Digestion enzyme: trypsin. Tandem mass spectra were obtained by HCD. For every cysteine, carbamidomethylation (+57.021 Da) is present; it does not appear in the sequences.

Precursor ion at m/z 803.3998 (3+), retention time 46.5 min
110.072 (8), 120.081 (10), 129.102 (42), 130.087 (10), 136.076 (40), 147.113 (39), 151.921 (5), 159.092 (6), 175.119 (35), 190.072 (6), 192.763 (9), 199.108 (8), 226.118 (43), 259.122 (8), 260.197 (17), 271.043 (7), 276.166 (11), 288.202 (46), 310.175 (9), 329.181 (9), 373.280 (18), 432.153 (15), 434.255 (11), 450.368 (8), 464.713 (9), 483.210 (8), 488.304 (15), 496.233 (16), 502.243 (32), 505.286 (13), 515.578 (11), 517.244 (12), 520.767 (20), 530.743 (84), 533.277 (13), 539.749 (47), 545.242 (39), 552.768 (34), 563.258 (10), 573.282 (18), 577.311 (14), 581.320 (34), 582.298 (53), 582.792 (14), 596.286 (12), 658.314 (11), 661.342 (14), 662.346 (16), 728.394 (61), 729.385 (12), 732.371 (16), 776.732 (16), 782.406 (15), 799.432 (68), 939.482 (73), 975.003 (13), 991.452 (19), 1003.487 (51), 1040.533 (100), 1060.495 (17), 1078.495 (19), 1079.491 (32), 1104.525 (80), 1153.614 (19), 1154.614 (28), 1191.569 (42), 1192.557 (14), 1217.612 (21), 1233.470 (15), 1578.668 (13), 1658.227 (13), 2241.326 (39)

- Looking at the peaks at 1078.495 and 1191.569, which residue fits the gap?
  Difference 113.074, in line with leucine or isoleucine (L/I) (residue mass 113.084).

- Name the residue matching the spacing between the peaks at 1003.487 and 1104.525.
  The peaks are 101.038 apart, matching threonine (T) with residue mass 101.048.

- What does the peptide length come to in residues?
  Residues: 22.

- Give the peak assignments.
  175.119 is y1+, 434.255 is y3+, 581.320 is y4+, 728.394 is y5+, 799.432 is y6+, 1003.487 is y8+, 502.243 is y8++, 1104.525 is y9+, 552.768 is y9++, 1217.612 is y10+, 533.277 is b5+, 661.342 is b6+, 732.371 is b7+, 991.452 is b10+, 496.233 is b10++, 1078.495 is b11+, 539.749 is b11++, 1191.569 is b12+, 596.286 is b12++, 782.406 is y6-NH3+, 939.482 is y8-CH4SO+, 1040.533 is y9-CH4SO+, 520.767 is y9-CH4SO++, 1153.614 is y10-CH4SO+, 1060.495 is b11-H2O+, 530.743 is b11-H2O++, 505.286 is a5+, 226.118 is int PQ, 110.072 is imm. H, 120.081 is imm. F

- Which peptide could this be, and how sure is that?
  IGPQHQAGSDSLLTGM(ox)AFFKMR, 99%

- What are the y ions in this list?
  y1, y3, y4, y5, y6, y8, y9 and y10.

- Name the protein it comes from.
  CCR4-NOT transcription complex subunit 7 (CNOT7, Q9UIV1), residues 221 to 242.

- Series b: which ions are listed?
  b5, b6, b7, b10, b11 and b12.

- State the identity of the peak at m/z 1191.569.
  m/z 1191.569 is identified as b12+, representing the first 12 residues (IGPQHQAGSDSL), charge 1+.